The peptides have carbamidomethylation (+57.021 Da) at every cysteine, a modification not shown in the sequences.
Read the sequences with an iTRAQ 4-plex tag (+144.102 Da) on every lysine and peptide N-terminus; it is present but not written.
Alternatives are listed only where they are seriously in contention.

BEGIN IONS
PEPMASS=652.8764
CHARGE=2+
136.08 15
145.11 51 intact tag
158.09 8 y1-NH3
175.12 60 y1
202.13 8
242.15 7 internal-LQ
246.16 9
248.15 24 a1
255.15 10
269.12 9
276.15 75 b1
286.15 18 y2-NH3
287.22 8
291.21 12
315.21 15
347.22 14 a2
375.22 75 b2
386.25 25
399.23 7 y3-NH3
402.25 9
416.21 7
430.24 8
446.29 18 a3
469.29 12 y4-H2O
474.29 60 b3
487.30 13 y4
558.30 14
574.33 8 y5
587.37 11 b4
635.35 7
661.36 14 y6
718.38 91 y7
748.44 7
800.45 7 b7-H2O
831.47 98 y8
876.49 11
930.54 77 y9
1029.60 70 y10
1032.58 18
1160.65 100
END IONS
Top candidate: MVVLGSSALQR [0.99]
Modifications: only the fixed ones
Formula: C53[13C]3H101N16[15N]O16S
Calculated mass: 1303.7404 Da
Intensity explained: 74%
Backbone bonds with an ion: 8 of 10
Source protein: NADH-ubiquinone oxidoreductase 75 kDa subunit, mitochondrial (Ndufs1, Q91VD9)
Protein positions: 473-483
Taxon: Mus musculus
Peptide ends: one end was not made by the enzyme
Stretches of unproven order: A8-Q10

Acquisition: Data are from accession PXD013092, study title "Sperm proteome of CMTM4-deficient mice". Taxon: Mus musculus. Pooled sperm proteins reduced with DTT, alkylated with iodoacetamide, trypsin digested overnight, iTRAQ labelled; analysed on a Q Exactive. Sample conditions: material: sperm; itraq mix: Cmtm4 knockout and wild type. For digestion, trypsin was used. MS/MS acquired on Q Exactive.